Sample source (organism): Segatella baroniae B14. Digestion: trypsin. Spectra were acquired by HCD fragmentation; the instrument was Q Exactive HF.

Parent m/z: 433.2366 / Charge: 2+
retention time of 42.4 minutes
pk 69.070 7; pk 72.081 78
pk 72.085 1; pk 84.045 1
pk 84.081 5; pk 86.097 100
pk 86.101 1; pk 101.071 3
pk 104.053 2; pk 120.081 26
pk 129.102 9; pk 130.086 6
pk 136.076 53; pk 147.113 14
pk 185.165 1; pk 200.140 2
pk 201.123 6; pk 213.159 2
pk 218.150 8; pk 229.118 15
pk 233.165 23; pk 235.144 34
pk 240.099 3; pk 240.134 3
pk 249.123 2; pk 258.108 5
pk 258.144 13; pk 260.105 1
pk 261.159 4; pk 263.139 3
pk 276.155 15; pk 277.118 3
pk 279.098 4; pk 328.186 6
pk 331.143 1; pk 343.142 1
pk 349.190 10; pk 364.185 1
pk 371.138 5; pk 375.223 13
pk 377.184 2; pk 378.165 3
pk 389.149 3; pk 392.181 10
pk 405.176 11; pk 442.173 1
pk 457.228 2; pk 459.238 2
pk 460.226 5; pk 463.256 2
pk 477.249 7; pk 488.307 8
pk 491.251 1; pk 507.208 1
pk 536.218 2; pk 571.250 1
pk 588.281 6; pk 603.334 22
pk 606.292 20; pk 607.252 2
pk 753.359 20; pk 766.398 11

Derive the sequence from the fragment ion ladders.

A precursor at m/z 433.2366 with charge 2+ means a neutral mass of 864.459 Da.

y-ion ladder, read starting at the C-terminus, from H2O plus a proton (19.018):
y1 147.113: +128.095 = K
y2 276.155: +129.042 = E
y3 375.223: +99.068 = V
y4 488.307: +113.084 = L/I
y5 603.334: +115.027 = D
y6 766.398: +163.064 = Y
Step from the final y ion to the whole peptide (MH+): 99.07 = V

b fragments, read from the N-terminus, starting with one proton (1.007):
b2 263.139: +262.132 = a gap that could be V + Y
b3 378.165: +115.026 = D
b4 491.251: +113.086 = L/I
Step from the last b ion to MH+ less water: 356.20 = a stretch that the mass alone does not identify

Spectrum assigned to VYDIVEK (calc. 864.459 Da). The mass differences alone cannot distinguish L from I.

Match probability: 99%
Peak labels: 72.08 = imm. V | 84.05 = imm. E-18 | 84.08 = imm. K-17 | 86.10 = imm. L/I | 129.10 = y_1-18 | 130.09 = y_1-17 | 136.08 = imm. Y | 147.11 = y_1 | 185.17 = int IV-28 | 201.12 = int DI-28 | 213.16 = int IV | 229.12 = int DI | 235.14 = a_2 | 258.14 = y_2-18 | 263.14 = b_2 | 276.16 = y_2 | 279.10 = int YD | 328.19 = int DIV | 375.22 = y_3 | 378.17 = b_3 | 392.18 = int YDI | 457.23 = int DIVE | 463.26 = a_4 | 488.31 = y_4 | 491.25 = b_4 | 603.33 = y_5 | 766.40 = y_6
Apparently also in the isolation window: IFEQMAK [z=2] - 218.15 = y_2 | 261.16 = b_2 | 349.19 = y_3 | 477.25 = y_4 | 606.29 = y_5 | 753.36 = y_6